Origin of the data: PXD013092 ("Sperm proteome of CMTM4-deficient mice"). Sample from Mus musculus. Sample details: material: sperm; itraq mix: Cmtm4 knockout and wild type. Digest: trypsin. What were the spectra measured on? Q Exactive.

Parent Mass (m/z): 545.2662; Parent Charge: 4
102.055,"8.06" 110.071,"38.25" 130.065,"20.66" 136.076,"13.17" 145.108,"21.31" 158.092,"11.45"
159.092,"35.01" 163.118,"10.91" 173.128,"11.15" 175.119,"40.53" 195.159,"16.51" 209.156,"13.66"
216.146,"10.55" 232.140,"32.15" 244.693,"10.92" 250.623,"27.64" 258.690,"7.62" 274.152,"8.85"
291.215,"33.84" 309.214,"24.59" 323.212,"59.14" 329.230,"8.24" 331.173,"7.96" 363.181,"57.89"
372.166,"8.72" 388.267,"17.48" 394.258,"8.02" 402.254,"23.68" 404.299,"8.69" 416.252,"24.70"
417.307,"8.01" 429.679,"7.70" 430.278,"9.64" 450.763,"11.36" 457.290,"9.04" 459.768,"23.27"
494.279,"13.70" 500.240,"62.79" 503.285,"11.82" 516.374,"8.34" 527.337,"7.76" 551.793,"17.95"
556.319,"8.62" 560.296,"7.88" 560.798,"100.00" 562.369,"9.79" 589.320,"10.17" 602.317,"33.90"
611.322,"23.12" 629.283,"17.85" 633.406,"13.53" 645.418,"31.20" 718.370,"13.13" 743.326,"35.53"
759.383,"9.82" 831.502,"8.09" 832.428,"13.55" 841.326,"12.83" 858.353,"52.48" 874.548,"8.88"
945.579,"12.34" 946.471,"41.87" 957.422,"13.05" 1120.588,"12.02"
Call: [+144.1021]-K[+144.1021]VEWSSDTVDNEHMGR
Match confidence: 99%
PTMs: an iTRAQ 4-plex tag on the N-terminus and an iTRAQ 4-plex tag on K1 | Mass error: -2.7 ppm | Cleavages seen: 15 of 15 | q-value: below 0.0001 | Precursor neutral mass: 2177.036 Da
Peak labels: 175.119 y1, 232.140 y2, 363.181 y3, 500.240 y4, 250.623 y4^2+, 629.283 y5, 743.326 y6, 372.166 y6^2+, 858.353 y7, 429.679 y7^2+, 957.422 y8, 417.307 b1, 209.156 b1^2+, 516.374 b2, 258.690 b2^2+, 645.418 b3, 323.212 b3^2+, 831.502 b4, 416.252 b4^2+, 459.768 b5^2+, 503.285 b6^2+, 1120.588 b7, 560.798 b7^2+, 611.322 b8^2+, 718.370 b10^2+, 158.092 y1-17, 841.326 y7-17, 450.763 b5-18^2+, 494.279 b6-18^2+, 551.793 b7-18^2+, 602.317 b8-18^2+, 102.055 imm. E, 110.071 imm. H, 159.092 imm. W, 145.108 whole tag